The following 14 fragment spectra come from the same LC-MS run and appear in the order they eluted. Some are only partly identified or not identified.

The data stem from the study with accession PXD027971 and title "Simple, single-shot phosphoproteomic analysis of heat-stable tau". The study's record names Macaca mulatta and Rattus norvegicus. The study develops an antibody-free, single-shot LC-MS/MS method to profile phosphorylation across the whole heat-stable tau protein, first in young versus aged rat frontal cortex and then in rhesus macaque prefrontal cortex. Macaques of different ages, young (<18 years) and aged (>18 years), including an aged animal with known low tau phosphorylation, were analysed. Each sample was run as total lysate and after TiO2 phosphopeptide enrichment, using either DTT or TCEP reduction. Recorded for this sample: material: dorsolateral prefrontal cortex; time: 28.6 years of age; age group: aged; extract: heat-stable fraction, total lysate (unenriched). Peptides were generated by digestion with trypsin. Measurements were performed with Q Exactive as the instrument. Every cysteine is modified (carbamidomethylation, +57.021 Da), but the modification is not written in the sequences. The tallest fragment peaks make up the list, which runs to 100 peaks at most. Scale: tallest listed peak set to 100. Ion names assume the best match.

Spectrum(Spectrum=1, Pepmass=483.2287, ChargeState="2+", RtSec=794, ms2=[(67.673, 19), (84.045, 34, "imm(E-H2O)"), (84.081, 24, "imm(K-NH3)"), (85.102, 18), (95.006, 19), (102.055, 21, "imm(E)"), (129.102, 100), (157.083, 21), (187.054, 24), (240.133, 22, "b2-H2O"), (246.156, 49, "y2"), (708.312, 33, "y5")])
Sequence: KEWEM[+15.9949]AR - 0.70

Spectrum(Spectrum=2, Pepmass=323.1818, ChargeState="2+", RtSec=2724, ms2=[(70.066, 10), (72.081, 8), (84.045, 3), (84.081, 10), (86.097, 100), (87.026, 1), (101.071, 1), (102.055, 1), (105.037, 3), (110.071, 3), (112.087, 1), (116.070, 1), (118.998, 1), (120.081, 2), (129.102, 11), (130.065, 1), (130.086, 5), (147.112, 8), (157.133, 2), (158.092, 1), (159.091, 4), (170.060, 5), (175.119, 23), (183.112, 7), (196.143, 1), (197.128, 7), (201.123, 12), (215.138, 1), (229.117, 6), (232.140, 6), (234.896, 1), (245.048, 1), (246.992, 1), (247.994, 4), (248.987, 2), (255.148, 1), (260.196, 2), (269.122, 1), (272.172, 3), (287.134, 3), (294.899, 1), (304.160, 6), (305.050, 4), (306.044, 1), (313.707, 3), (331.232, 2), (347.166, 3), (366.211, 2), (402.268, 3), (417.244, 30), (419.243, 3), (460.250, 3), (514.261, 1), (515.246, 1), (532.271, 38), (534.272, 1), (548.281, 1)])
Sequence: unidentified

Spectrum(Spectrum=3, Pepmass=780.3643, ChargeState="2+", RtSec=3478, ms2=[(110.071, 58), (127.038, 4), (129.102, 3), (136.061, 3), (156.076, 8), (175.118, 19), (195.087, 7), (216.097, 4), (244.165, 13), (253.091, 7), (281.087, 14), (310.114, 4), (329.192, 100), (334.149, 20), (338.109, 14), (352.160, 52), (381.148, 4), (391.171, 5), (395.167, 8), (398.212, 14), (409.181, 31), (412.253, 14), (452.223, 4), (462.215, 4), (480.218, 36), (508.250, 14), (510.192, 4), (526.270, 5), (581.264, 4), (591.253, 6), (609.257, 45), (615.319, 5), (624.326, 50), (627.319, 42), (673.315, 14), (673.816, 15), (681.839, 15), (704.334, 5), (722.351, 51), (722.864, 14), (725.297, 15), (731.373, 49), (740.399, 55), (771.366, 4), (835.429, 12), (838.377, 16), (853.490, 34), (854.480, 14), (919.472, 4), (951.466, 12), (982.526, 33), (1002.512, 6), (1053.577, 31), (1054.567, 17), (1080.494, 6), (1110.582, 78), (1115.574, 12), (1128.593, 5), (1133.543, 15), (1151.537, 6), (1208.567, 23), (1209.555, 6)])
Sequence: unidentified

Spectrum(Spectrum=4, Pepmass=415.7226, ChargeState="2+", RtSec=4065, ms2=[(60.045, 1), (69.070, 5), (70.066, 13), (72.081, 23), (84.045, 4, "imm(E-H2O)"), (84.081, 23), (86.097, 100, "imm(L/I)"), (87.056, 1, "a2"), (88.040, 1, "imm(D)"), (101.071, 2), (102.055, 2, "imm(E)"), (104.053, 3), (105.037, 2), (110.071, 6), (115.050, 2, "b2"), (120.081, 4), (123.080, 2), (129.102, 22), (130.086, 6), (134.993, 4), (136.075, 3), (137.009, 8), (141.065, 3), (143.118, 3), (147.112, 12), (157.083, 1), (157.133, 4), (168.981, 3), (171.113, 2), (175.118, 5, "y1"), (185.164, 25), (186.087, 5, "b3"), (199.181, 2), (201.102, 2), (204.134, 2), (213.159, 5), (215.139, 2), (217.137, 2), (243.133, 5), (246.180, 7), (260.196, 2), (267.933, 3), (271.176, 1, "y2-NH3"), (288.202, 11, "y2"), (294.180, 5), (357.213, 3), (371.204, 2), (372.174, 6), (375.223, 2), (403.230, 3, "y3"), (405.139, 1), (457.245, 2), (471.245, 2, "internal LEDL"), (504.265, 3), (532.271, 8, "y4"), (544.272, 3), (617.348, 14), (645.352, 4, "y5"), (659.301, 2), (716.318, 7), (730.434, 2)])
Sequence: GGALEDLR - 0.90
Mods: none
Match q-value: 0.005
Order not fixed by the main ion series: none

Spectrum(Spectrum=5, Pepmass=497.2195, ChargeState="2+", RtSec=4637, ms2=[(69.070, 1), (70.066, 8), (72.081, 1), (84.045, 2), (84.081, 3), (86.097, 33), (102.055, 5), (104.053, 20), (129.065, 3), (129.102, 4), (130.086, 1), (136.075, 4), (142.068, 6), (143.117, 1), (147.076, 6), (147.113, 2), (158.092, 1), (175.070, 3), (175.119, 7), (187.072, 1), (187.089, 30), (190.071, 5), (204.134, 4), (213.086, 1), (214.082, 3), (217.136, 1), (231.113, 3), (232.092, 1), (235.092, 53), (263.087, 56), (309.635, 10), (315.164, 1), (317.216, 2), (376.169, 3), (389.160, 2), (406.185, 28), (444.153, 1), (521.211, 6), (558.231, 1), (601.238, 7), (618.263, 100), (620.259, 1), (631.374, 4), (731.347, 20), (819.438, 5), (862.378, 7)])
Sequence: none found

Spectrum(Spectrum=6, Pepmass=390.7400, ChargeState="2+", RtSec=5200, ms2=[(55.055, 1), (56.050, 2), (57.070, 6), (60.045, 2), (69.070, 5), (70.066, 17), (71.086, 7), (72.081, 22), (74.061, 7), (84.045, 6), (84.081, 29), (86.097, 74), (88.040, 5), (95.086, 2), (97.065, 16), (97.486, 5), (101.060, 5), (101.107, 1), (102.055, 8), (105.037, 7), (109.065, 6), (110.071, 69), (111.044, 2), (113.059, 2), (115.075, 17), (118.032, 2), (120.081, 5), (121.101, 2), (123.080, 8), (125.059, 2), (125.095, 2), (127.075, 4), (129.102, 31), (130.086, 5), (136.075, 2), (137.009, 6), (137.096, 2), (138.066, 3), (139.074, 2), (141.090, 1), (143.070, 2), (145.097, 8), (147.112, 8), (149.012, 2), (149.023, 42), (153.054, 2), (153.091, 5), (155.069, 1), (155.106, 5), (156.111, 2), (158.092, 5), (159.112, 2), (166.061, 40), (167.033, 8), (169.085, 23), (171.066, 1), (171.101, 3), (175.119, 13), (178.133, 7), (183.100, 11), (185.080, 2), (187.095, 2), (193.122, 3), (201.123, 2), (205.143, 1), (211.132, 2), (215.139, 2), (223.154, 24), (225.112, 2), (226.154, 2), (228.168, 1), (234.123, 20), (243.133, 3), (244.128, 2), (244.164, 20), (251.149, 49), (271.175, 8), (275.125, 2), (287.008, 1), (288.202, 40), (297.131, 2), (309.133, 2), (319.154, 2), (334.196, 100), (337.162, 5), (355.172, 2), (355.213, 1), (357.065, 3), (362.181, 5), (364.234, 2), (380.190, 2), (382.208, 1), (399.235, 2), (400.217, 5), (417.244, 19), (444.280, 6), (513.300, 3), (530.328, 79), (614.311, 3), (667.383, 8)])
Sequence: no peptide assigned

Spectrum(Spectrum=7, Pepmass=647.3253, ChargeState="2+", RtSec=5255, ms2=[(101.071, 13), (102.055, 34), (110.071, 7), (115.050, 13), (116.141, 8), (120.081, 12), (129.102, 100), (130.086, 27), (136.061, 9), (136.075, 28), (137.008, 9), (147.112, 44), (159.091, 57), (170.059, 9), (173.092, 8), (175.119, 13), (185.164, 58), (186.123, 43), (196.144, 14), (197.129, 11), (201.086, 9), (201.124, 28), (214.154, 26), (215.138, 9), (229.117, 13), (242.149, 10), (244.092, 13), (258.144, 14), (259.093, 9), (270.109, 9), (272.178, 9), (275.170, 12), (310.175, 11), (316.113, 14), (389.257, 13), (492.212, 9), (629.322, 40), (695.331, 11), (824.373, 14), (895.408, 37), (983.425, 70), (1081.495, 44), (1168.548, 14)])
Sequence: unknown

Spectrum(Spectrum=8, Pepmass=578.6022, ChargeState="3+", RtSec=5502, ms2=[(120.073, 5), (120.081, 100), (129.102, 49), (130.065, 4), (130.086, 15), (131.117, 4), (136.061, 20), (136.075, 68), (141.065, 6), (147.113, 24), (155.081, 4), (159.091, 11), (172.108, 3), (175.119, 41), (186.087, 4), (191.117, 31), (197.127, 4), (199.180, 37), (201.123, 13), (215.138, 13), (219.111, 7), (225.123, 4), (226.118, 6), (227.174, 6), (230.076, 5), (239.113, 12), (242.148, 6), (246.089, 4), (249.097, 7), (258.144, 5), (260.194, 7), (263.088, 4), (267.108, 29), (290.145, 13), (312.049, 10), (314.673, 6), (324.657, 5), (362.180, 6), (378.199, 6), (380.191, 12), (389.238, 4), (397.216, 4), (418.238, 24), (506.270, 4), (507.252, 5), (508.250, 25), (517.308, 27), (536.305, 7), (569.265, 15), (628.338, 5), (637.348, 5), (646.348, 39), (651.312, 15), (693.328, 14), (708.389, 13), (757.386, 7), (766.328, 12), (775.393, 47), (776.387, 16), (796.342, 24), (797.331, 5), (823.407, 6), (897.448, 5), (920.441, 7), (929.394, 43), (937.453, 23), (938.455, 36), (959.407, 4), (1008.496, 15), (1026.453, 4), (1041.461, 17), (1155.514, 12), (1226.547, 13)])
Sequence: unidentified

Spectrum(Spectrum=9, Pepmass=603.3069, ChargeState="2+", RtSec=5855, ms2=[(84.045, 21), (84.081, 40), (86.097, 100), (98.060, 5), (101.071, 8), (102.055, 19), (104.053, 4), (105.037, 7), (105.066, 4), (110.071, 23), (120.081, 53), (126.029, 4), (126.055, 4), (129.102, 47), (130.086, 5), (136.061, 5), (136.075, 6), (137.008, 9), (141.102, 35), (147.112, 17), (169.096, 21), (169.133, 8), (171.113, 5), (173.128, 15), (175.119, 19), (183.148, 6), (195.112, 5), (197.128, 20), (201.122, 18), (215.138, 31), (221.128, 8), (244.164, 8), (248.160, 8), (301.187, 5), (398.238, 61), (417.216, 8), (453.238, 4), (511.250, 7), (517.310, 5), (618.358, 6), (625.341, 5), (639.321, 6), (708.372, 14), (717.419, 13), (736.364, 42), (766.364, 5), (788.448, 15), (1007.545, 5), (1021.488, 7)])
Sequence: unknown

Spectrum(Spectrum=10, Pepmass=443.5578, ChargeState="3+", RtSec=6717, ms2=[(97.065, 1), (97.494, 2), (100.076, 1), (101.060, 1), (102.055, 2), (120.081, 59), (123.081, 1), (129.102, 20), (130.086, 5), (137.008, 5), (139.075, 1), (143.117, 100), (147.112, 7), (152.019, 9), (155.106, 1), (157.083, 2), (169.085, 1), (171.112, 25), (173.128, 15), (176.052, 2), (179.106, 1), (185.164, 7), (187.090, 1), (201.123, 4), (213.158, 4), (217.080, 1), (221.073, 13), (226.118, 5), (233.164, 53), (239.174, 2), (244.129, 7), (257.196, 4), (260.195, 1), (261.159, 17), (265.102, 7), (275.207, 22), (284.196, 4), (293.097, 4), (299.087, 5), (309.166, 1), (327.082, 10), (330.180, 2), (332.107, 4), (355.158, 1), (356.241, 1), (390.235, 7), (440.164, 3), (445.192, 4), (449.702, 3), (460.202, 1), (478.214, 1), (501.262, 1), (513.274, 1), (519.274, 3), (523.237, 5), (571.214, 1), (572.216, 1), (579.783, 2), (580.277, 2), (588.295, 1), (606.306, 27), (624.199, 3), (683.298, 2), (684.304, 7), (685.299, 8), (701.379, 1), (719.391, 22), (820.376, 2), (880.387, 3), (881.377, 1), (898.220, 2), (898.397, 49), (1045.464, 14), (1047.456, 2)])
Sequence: unassigned

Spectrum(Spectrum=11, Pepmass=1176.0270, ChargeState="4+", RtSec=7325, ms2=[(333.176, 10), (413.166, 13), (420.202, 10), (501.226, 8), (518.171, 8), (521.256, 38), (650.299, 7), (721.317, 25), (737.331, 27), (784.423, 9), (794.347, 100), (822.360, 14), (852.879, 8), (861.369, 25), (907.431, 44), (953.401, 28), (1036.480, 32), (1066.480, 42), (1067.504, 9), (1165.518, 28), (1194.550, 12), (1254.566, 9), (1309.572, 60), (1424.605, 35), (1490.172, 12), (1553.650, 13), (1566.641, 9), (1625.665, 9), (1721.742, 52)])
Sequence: no reliable match

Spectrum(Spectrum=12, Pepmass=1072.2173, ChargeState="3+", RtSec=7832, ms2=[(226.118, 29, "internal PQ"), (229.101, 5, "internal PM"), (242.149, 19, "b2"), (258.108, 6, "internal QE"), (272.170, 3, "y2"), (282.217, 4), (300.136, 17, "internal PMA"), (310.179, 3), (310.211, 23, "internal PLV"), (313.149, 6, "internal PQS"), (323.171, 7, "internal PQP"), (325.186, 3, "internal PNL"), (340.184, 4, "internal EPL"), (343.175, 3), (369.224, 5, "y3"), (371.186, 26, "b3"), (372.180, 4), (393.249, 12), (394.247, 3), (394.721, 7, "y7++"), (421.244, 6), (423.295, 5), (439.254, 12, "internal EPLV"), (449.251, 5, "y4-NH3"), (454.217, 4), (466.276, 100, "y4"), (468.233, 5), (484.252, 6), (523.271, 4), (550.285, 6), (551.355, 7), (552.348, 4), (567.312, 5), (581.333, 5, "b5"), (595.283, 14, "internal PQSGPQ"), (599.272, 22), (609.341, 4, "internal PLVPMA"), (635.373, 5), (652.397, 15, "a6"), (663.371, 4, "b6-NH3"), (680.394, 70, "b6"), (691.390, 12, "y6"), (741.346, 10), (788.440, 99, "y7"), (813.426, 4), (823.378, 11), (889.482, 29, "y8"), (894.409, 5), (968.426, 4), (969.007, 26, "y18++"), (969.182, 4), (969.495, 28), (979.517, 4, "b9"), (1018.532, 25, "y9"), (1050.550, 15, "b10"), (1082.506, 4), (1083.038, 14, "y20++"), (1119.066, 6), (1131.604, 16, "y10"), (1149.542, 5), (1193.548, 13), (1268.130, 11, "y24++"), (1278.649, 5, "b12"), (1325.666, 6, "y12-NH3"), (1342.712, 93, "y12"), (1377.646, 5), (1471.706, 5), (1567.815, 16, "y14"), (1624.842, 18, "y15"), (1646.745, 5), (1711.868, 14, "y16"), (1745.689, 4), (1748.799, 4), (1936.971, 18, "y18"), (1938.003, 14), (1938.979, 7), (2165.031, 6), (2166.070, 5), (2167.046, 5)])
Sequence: LQEPLVPMAAPMPQSGPQPNLETPPQPPPR - 0.99
Mods: none
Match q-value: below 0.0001
Order not fixed by the main ion series: L1-Q2, P4-L5, P7-A9, P11-M12, P13-Q14, P17-Q18, P19-N20, P25-Q26, P29-R30

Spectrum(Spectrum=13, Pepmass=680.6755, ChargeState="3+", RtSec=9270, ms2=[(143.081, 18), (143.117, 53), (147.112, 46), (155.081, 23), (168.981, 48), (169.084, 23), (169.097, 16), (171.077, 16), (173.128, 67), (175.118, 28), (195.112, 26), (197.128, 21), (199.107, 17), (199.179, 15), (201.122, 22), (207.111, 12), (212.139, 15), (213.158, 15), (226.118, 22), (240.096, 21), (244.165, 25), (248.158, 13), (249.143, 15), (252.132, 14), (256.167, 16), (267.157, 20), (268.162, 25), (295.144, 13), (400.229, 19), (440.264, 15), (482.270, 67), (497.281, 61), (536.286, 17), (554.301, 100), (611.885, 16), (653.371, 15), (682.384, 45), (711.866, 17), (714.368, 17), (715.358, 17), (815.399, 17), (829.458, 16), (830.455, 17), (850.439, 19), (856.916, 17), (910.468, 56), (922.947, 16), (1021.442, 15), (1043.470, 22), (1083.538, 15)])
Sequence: no confident match

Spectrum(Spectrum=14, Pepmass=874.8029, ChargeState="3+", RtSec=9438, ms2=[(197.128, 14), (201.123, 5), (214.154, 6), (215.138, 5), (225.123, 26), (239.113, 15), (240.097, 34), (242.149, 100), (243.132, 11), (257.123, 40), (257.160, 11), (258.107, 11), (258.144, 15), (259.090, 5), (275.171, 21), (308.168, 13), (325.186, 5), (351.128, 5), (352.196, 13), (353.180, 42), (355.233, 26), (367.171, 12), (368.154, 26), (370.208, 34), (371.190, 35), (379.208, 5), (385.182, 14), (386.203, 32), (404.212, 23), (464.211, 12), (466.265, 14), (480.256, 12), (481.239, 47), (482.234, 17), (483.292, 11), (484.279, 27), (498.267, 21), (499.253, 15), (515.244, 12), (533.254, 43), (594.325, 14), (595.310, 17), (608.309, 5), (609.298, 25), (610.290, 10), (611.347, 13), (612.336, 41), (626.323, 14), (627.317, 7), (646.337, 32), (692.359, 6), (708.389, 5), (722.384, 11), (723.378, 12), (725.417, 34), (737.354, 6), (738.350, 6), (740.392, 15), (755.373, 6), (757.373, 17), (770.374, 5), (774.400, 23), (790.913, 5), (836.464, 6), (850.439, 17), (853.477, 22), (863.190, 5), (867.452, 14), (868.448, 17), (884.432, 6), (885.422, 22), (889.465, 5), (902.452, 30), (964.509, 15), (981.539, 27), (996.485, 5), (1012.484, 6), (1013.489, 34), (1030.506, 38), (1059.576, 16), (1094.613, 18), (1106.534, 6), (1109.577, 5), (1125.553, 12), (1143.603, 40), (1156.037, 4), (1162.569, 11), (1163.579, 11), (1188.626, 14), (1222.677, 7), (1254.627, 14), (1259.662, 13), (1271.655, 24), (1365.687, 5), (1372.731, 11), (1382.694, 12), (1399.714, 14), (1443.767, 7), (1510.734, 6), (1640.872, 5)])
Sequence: not identified